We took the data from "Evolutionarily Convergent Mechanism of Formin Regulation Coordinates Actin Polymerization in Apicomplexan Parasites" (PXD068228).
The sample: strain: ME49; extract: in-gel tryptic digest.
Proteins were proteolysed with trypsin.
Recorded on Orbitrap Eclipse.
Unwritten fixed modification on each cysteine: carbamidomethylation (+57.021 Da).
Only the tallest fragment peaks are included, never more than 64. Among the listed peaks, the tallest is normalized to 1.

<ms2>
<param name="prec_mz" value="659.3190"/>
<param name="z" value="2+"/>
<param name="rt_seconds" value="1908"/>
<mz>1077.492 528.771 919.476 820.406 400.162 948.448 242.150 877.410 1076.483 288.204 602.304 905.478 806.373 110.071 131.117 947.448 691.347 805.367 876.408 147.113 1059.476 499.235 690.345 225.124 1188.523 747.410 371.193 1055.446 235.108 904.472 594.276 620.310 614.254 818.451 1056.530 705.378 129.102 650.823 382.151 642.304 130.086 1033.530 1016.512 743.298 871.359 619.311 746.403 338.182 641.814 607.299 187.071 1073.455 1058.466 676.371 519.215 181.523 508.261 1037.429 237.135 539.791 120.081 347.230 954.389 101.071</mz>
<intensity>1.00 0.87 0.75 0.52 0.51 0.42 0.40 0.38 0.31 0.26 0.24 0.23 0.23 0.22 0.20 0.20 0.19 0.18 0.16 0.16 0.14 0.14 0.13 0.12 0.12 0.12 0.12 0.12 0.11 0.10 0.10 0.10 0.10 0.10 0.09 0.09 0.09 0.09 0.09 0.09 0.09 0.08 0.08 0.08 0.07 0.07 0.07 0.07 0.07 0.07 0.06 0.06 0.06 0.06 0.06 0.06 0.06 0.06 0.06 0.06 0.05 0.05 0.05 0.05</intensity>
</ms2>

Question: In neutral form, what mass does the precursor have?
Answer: The neutral mass is 1316.623 Da, from (m/z − 1.00728) × 2.

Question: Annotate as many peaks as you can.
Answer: y2 288.204 | y5 619.311 | y6 690.345 | y7 805.367 | y8 876.408 | y9 947.448 | y10 1076.483 | b2 242.150 | b3 371.193 | y10-H2O 1058.466 | y10-NH3 1059.476 | b2-NH3 225.124 | Q immonium 101.071

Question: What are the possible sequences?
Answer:
1. LQEAADASEDLR | 99%

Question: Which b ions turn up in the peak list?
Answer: b2 and b3.

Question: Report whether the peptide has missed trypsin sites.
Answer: Zero.

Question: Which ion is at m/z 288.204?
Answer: m/z 288.204 is identified as y2, representing the last 2 residues (LR), charge 1+.

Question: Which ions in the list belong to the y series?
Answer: y2, y5, y6, y7, y8, y9 and y10.